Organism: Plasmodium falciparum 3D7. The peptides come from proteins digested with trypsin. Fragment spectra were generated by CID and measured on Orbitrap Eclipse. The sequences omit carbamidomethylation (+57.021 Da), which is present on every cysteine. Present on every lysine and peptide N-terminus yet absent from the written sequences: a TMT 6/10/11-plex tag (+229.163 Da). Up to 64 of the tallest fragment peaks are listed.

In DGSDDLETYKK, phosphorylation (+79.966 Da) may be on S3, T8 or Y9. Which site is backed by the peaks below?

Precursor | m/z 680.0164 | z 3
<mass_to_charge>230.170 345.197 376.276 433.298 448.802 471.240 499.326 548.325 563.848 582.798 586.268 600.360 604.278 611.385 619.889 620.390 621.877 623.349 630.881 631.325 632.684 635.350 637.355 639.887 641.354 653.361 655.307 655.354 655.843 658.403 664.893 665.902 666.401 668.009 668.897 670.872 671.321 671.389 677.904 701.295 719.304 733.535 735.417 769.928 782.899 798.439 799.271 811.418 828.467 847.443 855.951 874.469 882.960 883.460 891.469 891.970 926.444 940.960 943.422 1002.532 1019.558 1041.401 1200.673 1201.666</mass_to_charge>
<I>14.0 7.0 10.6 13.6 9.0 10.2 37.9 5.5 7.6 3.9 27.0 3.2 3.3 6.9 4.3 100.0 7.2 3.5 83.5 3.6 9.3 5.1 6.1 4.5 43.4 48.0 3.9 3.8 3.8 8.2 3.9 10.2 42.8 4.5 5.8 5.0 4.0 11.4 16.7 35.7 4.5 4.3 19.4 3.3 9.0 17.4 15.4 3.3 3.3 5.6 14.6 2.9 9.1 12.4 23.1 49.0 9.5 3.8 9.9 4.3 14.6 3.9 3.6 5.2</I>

The evidence from y4++ at 499.326, y6++ at 620.390 and y8++ at 735.417 fits S3 and not T8. It is S3, and not Y9, that fits y4++ at 499.326, y6++ at 620.390 and y8++ at 735.417. The residue carrying it is S3: DGS[Phospho]DDLETYKK.

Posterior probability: 99%
Fragment ions: cleaved tag (230.170) | b1 (345.197) | y1 (376.276) | y3++ (448.802) | b3-H3PO4 (471.240) | y4++ (499.326) | y5++ (563.848) | b4-H3PO4 (586.268) | y6-H2O++ (611.385) | y6++ (620.390) | y7-H2O++ (668.897) | y7++ (677.904) | b5-H3PO4 (701.295) | y2 (733.535) | y8++ (735.417) | y9-H3PO4++ (769.928) | b10-H3PO4++ (782.899) | y10-H3PO4++ (798.439) | b5 (799.271) | b7-H3PO4 (943.422) | b7 (1041.401)